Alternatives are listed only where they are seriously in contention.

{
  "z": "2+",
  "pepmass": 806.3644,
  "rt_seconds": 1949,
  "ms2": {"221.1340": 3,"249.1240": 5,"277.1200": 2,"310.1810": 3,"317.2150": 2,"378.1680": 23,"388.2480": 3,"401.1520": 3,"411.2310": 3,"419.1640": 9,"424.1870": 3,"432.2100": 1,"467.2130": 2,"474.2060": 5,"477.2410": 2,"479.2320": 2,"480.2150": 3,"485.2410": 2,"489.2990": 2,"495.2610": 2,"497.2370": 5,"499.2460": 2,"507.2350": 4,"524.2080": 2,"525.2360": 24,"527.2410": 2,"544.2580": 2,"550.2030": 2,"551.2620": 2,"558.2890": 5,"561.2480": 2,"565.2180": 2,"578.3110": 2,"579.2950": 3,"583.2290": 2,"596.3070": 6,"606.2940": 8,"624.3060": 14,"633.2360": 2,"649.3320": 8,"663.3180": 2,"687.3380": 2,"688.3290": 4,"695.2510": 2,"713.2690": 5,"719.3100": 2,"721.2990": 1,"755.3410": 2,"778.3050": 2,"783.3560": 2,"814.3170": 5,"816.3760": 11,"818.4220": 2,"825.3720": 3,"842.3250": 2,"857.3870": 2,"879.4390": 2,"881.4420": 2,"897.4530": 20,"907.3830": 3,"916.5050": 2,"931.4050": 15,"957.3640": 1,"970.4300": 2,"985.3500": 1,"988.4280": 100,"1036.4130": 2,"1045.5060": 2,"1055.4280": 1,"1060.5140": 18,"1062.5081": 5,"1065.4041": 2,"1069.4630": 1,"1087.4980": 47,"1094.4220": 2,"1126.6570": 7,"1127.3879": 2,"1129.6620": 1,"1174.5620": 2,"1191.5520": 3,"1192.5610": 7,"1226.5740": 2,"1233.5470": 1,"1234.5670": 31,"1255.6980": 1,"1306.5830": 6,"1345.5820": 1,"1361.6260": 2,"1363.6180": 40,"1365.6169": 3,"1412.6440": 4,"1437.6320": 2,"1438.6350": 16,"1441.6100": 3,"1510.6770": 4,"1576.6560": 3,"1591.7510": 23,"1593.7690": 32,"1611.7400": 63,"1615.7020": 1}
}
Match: TFEFVGDEEFTYK [99%]
Modifications: none; Elemental formula: C76H102N14O25; Monoisotopic mass: 1610.7141 Da; Explained intensity: 50%; Bonds covered: 11 of 12; Neutral mass: 1610.714 Da; Order taken from the database: Y12-K13
Fragment ions: 988.4280 (y8); 1087.4980 (y9); 1363.6180 (y11); 1234.5670 (y10); 525.2360 (b4); 378.1680 (b3); 931.4050 (y7); 624.3060 (b5); 816.3760 (y6); 606.2940 (b5-18); 596.3070 (a5); 249.1240 (b2); 558.2890 (y4); 1510.6770 (y12); 411.2310 (y3); 310.1810 (y2); 424.1870 (internal-FEF); 907.3830 (b8-18); 970.4300 (y8-18); 687.3380 (y5); 544.2580 (y9^2+); 663.3180 (b6-18); 277.1200 (internal-FE)
Apparently also in the isolation window: TAMDMYTFC[Carbamidomethyl]TALGK, 2+, precursor 805.36. Ions: 419.1640 (b4); 550.2030 (b5); 649.3320 (y6); 713.2690 (b6); 814.3170 (b7); 897.4530 (y8); 1060.5140 (y9); 1191.5520 (y10); 1306.5830 (y11); 1437.6320 (y12)

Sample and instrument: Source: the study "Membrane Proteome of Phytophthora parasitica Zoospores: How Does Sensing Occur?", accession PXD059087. Organism(s): Phytophthora nicotianae. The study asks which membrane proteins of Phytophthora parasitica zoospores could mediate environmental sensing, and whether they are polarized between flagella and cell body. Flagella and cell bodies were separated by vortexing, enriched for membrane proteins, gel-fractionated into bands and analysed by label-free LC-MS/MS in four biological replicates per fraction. Recorded for this sample: material: zoospore flagella membrane fraction; time: zoospore stage; medium: V8 liquid medium, then 2% water agar for 7 days, zoospores released in water; extract: membrane-enriched (Mem-PER), SDS-PAGE gel band in-gel tryptic digest. The sample was digested using trypsin. The instrument was timsTOF Pro.